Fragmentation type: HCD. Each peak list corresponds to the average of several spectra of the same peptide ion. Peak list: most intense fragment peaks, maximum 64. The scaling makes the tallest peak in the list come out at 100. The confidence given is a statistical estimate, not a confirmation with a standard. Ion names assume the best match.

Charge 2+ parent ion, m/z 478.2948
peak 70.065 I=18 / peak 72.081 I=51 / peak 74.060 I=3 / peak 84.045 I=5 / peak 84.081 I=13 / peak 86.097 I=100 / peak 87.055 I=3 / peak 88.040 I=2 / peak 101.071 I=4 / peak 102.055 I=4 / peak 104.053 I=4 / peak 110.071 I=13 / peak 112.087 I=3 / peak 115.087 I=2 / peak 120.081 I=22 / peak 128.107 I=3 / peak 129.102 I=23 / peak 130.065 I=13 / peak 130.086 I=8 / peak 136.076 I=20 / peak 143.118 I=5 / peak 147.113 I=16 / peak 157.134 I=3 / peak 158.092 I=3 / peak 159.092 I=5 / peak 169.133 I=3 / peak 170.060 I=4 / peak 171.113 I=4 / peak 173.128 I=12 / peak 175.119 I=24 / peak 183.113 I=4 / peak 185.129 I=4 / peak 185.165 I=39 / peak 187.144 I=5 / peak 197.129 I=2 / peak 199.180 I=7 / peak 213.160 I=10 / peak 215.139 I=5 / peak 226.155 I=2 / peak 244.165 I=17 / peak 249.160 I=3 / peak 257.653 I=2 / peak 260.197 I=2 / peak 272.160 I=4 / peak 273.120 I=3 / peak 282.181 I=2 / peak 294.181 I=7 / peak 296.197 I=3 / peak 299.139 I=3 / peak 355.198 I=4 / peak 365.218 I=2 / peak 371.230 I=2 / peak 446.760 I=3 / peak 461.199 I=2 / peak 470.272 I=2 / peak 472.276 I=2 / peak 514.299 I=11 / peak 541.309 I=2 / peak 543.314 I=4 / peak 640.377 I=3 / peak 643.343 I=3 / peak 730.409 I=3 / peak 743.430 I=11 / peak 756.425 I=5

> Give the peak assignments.
70.065 is immonium P, 72.081 is immonium V, 84.045 is immonium E-H2O, 84.081 is immonium K-NH3, 86.097 is immonium L/I, 102.055 is immonium E, 129.102 is y1-H2O, 130.086 is y1-NH3, 143.118 is AV-CO internal, 147.113 is y1, 157.134 is IA-CO internal, 171.113 is AV internal, 185.129 is IA internal, 185.165 is a2, 213.160 is b2, 226.155 is y2-H2O, 244.165 is y2, 272.160 is y5 2+, 282.181 is b3-H2O, 355.198 is y3-H2O, 371.230 is SIAV internal, 472.276 is y4, 543.314 is y5, 743.430 is y7

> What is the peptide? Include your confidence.
#1 VISIAVEPK (0.99)

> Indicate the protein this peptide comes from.
Elongation factor G (fusA, P0A6M8), residues 415 to 423.

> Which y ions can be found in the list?
y1, y2, y4, y5 and y7.